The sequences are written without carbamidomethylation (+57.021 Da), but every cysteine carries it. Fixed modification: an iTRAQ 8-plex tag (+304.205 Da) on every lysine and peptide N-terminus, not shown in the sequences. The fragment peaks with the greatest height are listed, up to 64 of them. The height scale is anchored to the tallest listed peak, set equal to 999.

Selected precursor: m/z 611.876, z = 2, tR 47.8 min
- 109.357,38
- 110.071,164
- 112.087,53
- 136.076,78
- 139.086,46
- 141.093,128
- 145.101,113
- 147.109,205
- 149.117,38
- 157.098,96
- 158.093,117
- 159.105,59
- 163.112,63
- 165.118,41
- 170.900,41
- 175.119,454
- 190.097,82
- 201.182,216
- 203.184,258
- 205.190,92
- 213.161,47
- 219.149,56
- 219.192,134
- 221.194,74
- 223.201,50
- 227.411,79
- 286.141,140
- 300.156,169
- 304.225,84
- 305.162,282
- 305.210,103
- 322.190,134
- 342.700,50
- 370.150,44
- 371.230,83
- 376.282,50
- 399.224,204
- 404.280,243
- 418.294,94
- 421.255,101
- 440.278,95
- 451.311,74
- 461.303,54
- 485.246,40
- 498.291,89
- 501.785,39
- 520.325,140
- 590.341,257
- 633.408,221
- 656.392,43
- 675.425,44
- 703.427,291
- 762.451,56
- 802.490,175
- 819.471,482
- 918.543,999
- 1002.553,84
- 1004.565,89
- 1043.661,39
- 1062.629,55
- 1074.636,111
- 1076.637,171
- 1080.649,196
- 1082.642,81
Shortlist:
1. VGEIVVFR, probability 99%
Chemical formula: C50[13C]7H95N14[15N]O14
Calculated monoisotopic mass: 1221.7388 Da
Explained intensity: 42%
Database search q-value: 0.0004
Fragment ions: 819.47: y7 | 175.12: y1 | 703.43: b4 | 305.16: y2-NH3 | 590.34: b3 | 404.28: b1 | 633.41: y5 | 399.22: int. GEIV | 802.49: b5 | 300.16: int. GEI | 520.33: y4 | 322.19: y2 | 158.09: y1-NH3 | 305.21: cleaved tag | 421.26: y3 | 762.45: y6 | 461.30: b2 | 112.09: immonium R-NH3 | 376.28: a1

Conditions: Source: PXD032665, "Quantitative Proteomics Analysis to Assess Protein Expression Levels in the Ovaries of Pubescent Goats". The sample originates from Capra hircus. The enzyme used for digestion was trypsin. MS used: Q Exactive HF.